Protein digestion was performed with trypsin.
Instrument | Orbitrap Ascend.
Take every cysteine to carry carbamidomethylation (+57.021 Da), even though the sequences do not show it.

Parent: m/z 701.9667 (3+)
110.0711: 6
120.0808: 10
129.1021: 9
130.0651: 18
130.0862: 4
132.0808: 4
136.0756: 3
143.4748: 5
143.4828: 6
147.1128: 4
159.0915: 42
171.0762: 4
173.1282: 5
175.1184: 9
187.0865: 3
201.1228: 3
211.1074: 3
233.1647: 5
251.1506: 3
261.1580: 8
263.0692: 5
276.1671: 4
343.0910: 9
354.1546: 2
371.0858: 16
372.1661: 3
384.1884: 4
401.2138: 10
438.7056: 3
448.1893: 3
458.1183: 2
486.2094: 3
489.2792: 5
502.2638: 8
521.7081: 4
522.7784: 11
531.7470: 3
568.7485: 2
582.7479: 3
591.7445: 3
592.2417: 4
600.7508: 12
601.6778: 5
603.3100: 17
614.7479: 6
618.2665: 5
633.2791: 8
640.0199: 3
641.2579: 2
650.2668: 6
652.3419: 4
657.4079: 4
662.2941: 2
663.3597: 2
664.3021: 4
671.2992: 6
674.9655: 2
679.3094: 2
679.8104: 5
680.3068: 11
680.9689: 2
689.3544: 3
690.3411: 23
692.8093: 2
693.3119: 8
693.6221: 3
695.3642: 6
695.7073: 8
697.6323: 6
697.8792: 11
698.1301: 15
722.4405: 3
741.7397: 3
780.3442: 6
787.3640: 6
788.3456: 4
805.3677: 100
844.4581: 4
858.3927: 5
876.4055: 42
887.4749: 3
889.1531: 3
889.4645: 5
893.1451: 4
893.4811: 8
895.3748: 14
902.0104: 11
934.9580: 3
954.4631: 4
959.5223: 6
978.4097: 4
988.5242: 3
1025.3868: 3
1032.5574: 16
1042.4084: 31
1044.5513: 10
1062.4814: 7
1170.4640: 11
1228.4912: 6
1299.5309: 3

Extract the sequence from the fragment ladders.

The uncharged mass of the precursor at m/z 701.9667 (3+) is 2102.878 Da.

Here is the y series, read from the C-terminus and starting from water plus a proton (19.018):
y1 175.1184: +156.1006 = R
y3 401.2138: +226.0954 = perhaps E + P (order unknown)
y4 502.2638: +101.0500 = T
y5 603.3100: +101.0462 = T
y6 690.3411: +87.0311 = S
y7 805.3677: +115.0266 = tentatively D
y8 876.4055: +71.0378 = A
y9 1062.4814: +186.0759 = W
From the final y ion to the whole peptide (MH+): 1041.40 = a gap of unknown composition

b-ion ladder, read starting at the N-terminus, from a single proton (1.007):
b? 372.1661: +371.1588 = a gap of unknown composition
b? 486.2094: +114.0433 = N
b? 633.2791: +147.0697 = F
b? 780.3442: +147.0651 = F
b? 895.3748: +115.0306 = D
b? 1042.4084: +147.0336 = M(+15.99)
b? 1228.4912: +186.0828 = W
b? 1299.5309: +71.0397 = A

Sequence with mass gaps: [371.1588 Da]NFFDM[Oxidation]WA[115.0266 Da]STT[226.0954 Da]R.

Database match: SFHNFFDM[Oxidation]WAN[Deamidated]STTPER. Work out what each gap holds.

- SFH: calculated 371.159, observed 371.1588
- N[Deamidated]: calculated 115.027, observed 115.0266
- PE: calculated 226.095, observed 226.0954
Total: 2102.879 Da calculated, 2102.878 Da from the precursor.

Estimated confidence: 99%
Fragment annotation:
  805.3677 y7
  159.0915 imm W
  876.4055 y8
  1042.4084 b8
  690.3411 y6
  603.3100 y5
  895.3748 b7
  401.2138 y3
  120.0808 imm F
  175.1184 y1
  633.2791 b5
  502.2638 y4
  1062.4814 y9
  110.0711 imm H
  780.3442 b6
  650.2668 b10++
  787.3640 y7-H2O
  614.7479 b9++
  1228.4912 b9
  858.3927 y8-H2O
  263.0692 int(DM[Oxidation])
  521.7081 b8++
  788.3456 y7-NH3
  978.4097 b8-CH4SO
  384.1884 y3-NH3
  486.2094 b4
  438.7056 y8++
  1025.3868 b8-NH3
  1299.5309 b10
  531.7470 y9++
  372.1661 b3
  448.1893 b7++
  641.2579 b10-H2O++
  354.1546 b3-H2O